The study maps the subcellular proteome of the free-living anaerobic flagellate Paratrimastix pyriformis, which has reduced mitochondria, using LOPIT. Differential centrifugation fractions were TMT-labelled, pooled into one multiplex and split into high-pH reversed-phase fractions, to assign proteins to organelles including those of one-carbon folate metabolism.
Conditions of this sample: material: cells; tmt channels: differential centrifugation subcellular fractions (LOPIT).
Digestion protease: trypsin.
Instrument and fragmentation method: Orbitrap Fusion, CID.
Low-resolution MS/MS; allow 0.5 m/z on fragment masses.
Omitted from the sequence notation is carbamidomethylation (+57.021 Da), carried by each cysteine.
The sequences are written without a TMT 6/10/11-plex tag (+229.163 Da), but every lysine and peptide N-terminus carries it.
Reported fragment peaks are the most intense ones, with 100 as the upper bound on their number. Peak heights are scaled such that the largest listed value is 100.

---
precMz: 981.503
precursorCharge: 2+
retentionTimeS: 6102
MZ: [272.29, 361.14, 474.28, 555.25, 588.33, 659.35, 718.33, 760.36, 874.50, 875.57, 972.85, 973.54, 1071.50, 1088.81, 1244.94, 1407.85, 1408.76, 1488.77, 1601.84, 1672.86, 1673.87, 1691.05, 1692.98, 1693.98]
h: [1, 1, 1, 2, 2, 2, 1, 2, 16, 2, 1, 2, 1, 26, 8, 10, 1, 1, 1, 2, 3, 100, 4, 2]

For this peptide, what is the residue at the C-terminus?
Arginine [R].

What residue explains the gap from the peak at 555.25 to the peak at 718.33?
The gap is 163.08, which matches tyrosine (Y), residue mass 163.06.

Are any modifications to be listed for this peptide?
No modifications to list.

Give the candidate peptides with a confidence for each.
MINATNVDGVYPADPR
Match confidence: 0.99

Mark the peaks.
b14 = 1691.05 | y10 or b8 = 1088.81 | y8 or b6 = 874.50 | b11 = 1407.85 | b10 = 1244.94 | b14-NH3 = 1673.87 | b7 = 973.54 | y5 = 555.25 | b3 = 588.33 | b14-H2O = 1672.86 | b11 M+1 = 1408.76 | y2 = 272.29 | y6 = 718.33

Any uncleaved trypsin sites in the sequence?
Zero missed sites.

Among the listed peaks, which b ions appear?
b3, b7, b10, b11 and b14.